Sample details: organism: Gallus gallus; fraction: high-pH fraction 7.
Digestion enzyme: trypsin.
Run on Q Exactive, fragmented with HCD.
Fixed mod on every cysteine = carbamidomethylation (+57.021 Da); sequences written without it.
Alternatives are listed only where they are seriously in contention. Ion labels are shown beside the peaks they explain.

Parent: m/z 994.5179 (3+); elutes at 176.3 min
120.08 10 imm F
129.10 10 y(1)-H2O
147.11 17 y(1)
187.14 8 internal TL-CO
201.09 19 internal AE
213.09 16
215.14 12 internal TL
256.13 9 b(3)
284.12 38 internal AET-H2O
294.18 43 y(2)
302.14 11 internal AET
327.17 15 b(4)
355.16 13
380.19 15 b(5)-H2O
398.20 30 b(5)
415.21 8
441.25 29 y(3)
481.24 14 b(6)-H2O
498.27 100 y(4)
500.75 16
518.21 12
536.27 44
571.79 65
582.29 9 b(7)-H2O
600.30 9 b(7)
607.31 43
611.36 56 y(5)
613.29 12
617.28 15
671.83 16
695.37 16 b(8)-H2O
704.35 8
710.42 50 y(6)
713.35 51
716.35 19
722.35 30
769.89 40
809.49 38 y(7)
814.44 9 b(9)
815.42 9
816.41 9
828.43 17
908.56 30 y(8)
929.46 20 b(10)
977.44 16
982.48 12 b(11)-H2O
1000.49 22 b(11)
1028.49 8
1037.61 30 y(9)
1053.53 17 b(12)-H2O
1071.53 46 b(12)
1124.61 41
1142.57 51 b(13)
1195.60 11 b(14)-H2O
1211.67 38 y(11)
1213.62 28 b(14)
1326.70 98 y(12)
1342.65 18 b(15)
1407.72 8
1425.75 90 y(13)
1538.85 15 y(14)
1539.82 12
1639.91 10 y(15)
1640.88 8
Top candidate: TGPAATTLTDAAAAETLVDSSEVVVIGFFK 99%
Precursor error: +1.3 ppm
Cleavages seen: 24 of 29
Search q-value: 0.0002
Protein match: Protein disulfide-isomerase (P4HB, P09102)
Position in protein: 138-167
Species: Gallus gallus
Precursor neutral mass: 2980.532 Da